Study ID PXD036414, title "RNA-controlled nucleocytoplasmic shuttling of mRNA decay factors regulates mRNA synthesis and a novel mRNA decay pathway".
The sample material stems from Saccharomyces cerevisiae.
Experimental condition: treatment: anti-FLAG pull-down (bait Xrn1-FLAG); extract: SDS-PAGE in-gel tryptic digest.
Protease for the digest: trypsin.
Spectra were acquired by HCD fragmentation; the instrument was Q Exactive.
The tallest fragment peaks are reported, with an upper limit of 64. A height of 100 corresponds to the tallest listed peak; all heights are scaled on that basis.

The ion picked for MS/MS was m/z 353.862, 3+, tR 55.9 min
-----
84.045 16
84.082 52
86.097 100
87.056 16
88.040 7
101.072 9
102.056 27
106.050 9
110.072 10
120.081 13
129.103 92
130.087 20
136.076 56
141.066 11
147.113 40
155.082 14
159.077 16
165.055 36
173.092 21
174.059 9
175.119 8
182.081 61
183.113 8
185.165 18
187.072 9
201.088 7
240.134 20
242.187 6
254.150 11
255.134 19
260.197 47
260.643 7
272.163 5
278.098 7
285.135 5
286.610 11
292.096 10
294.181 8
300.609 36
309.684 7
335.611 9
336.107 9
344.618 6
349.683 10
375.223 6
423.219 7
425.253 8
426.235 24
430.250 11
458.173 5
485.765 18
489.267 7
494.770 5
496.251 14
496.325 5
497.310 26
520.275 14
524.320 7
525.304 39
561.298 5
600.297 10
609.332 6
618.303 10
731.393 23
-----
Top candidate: AEKLENDLK
Confidence: 0.99
Mods: none; Intensity explained: 45%; Bonds covered: 7 of 8; Source protein: rRNA-processing protein EBP2 (EBP2, P36049); Residues: 20-28; Measured neutral mass: 1058.564 Da; Order not fixed by the main ion series: L4-E5
Fragment annotation:
-----
84.045 16 = imm. E-H2O
84.082 52 = imm. K-NH3
86.097 100 = imm. L/I
87.056 16 = imm. N
88.040 7 = imm. D
101.072 9 = unassigned
102.056 27 = imm. E
106.050 9 = unassigned
110.072 10 = unassigned
120.081 13 = unassigned
129.103 92 = y1-H2O
130.087 20 = y1-NH3
136.076 56 = unassigned
141.066 11 = unassigned
147.113 40 = y1
155.082 14 = unassigned
159.077 16 = unassigned
165.055 36 = unassigned
173.092 21 = a2
174.059 9 = unassigned
175.119 8 = unassigned
182.081 61 = unassigned
183.113 8 = unassigned
185.165 18 = unassigned
187.072 9 = unassigned
201.088 7 = b2
240.134 20 = unassigned
242.187 6 = y2-H2O
254.150 11 = unassigned
255.134 19 = unassigned
260.197 47 = y2
260.643 7 = unassigned
272.163 5 = unassigned
278.098 7 = unassigned
285.135 5 = unassigned
286.610 11 = unassigned
292.096 10 = unassigned
294.181 8 = unassigned
300.609 36 = unassigned
309.684 7 = unassigned
335.611 9 = unassigned
336.107 9 = unassigned
344.618 6 = unassigned
349.683 10 = unassigned
375.223 6 = y3
423.219 7 = unassigned
425.253 8 = unassigned
426.235 24 = unassigned
430.250 11 = y7^2
458.173 5 = unassigned
485.765 18 = y8-H2O^2
489.267 7 = y4
494.770 5 = y8^2
496.251 14 = unassigned
496.325 5 = unassigned
497.310 26 = unassigned
520.275 14 = unassigned
524.320 7 = unassigned
525.304 39 = unassigned
561.298 5 = unassigned
600.297 10 = y5-H2O
609.332 6 = unassigned
618.303 10 = unassigned
731.393 23 = y6
-----